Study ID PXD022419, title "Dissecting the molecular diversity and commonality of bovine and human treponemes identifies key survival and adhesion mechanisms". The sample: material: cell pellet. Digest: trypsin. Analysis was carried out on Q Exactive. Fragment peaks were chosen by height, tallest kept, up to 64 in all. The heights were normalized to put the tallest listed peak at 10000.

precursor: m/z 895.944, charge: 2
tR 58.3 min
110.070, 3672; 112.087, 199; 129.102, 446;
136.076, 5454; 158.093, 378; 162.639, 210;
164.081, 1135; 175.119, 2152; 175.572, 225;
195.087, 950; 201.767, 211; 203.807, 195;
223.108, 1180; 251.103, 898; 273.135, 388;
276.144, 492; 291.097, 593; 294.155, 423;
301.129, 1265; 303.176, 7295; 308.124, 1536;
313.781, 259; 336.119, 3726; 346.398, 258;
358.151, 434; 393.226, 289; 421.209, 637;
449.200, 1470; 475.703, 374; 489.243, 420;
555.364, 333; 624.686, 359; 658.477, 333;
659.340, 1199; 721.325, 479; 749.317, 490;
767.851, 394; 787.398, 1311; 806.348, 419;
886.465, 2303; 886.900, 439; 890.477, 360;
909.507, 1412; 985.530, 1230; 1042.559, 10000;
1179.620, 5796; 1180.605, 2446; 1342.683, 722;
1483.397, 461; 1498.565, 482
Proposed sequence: N[Deamidated]GYLYHGVVQAVADGAR, 95%
Neutral mass: 1789.873 Da; Order not fixed by the main ion series: N1-Y3, A11-V12, A13-D14, G15-A16
Annotation: 1042.56 y11, 303.18 y3, 1179.62 y12, 136.08 imm. Y, 336.12 b3, 110.07 imm. H, 886.47 y9, 175.12 y1, 308.12 a3, 449.20 b4, 787.40 y8, 301.13 YH internal, 985.53 y10, 659.34 y7, 195.09 HG internal, 1342.68 y13, 421.21 a4, 749.32 b6, 721.33 a6, 358.15 YHG internal, 294.16 HGV internal, 489.24 y5, 806.35 b7, 273.14 YH-28 internal, 158.09 y1-17, 393.23 HGVV internal, 112.09 imm. R-17